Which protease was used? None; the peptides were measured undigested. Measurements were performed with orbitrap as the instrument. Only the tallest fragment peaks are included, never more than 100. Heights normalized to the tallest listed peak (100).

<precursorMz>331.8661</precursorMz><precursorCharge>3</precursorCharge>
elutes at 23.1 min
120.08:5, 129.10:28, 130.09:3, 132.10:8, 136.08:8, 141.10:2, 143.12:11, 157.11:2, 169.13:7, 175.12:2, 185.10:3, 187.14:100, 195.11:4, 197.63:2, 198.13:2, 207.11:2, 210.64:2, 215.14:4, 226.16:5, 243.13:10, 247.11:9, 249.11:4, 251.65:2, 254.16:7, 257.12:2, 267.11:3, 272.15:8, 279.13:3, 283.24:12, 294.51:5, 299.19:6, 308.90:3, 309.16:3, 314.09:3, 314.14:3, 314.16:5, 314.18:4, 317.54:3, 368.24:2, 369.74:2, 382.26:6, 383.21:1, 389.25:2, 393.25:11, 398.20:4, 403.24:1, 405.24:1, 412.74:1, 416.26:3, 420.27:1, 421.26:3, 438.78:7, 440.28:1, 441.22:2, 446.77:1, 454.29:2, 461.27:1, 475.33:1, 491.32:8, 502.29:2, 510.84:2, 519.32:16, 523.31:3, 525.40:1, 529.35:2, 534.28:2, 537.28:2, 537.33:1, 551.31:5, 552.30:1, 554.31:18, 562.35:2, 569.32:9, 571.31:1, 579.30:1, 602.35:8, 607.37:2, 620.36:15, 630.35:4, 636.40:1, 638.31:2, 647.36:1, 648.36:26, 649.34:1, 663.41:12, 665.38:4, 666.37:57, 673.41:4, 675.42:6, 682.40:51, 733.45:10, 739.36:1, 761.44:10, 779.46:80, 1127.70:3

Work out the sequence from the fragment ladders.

Precursor neutral mass is 992.576 Da (m/z 331.8661, charge state 3+).

Start at 19.018 (water plus a proton) and follow the y series from the C-terminus:
y1 132.10: +113.08 = L/I
y3 398.20: +266.10 = a gap that fits E + H (order open)
y4 554.31: +156.11 = R
y5 682.40: +128.09 = K
y6 779.46: +97.06 = P
Interval from the last y ion to the full peptide (MH+): 214.12 = a gap that fits L/I + T (order open)

For the b series, read from the N-terminus and start from a proton (1.007):
b2 215.14: +214.13 = a gap that fits L/I + T (order open)
b ion 733.45: +518.31 = a gap of unknown composition
End of the b ladder to MH+ - H2O: 242.12 = a gap that fits E + L/I, or K + N (order open)

b 733.45 plus y 398.20 differs from the neutral mass plus two protons by 137.06 = H
b 733.45 plus y 132.10 differs from the neutral mass plus two protons by 129.04 = E

From these steps alone: <gap 214.13>PKRHEL. L = Leu or Ile.

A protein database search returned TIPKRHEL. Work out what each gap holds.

TI weighs 214.132, for the gap of 214.13.
Total: 992.577 Da calculated, 992.576 Da from the precursor.

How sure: 0.99
Fragment assignments: y1+ 132.10 | a2+ 187.14 | b2+ 215.14 | internal PK 226.16 | y2-H2O+ 243.13 | internal HE 267.11 | y3+ 398.20 | y7++ 446.77 | internal PKRH 519.32 | y4-NH3+ 537.28 | internal KRHE 551.31 | y4+ 554.31 | internal PKRHE 648.36 | y5-NH3+ 665.38 | y5+ 682.40 | b6+ 733.45 | y6-H2O+ 761.44 | y6+ 779.46